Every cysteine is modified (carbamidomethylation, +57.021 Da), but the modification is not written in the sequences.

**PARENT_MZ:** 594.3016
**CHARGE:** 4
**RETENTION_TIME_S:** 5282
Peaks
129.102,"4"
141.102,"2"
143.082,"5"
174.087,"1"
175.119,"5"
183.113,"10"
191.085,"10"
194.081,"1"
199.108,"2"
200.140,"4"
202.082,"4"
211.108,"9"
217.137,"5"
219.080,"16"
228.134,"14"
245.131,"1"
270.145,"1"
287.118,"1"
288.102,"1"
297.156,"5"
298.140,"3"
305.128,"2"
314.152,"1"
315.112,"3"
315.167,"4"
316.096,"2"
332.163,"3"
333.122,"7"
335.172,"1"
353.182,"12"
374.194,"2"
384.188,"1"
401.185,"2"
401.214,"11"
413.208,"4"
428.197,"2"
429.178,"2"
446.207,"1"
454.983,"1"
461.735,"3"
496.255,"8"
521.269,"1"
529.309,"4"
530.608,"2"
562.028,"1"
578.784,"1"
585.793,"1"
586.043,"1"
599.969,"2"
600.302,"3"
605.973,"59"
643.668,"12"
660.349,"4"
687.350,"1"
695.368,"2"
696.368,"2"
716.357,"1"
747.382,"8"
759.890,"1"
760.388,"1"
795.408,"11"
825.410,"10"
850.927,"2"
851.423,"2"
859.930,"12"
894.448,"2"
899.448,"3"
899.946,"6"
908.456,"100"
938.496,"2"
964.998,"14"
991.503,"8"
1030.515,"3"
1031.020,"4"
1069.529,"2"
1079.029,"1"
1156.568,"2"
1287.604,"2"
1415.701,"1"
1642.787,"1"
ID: LNSMLPEAERLEPFSMKPER
Estimated probability: 99%
Modifications: none; Calculated monoisotopic mass: 2373.1821 Da; Matched intensity: 82%; Protein match: BLOC-1-related complex subunit 5 (Borcs5, Q9D920); Species: Mus musculus; Observed mass: 2373.177 Da; Order not shown by the fragments: L1-N2, R10-E12, P18-E19
Peak identities:
- y15^2, 908.456
- y15^3, 605.973
- int(SM), 219.080
- y16^2, 964.998
- b2, 228.134
- y14^2, 859.930
- y16^3, 643.668
- y3, 401.214
- y13^2, 795.408
- int(SM-CO), 191.085
- b2-NH3, 211.108
- y8, 991.503
- y6, 747.382
- y8^2, 496.255
- int(NSM), 333.122
- y15-NH3^2, 899.946
- y1, 175.119
- b3-H2O, 297.156
- int(ML-CO), 217.137
- y4, 529.309
- y17^2 isotope, 1031.020
- b3, 315.167
- y5, 660.349
- int(NS), 202.082
- a2, 200.140
- int(NSM-H2O), 315.112
- b3-NH3, 298.140
- int(SML), 332.163
- y17^2, 1030.515
- y15-H2O^2, 899.448
- int(PEAERL), 696.368
- y13^3, 530.608
- b4-NH3, 429.178
- y14-NH3^2, 851.423
- y7, 894.448
- y6^2, 374.194
- y11^2, 695.368
- y14-H2O^2, 850.927
- b4-H2O, 428.197
- y12^2 isotope, 760.388
- int(SML-H2O), 314.152
- int(NS-CO), 174.087
- y3-NH3, 384.188
- int(ML), 245.131
- y12^2, 759.890
- y18^3, 716.357
- b4, 446.207
- y17^3, 687.350

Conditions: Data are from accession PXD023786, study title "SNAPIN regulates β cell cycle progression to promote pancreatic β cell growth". Species: Mus musculus. Experimental condition: strain: Min6; material: pancreatic beta cell line cells; treatment: anti-Flag pull-down; extract: Flag immunoprecipitation eluate. Enzymatic digestion was performed using trypsin. Mass spectrometer: Orbitrap Fusion Lumos. Fragmentation method: HCD.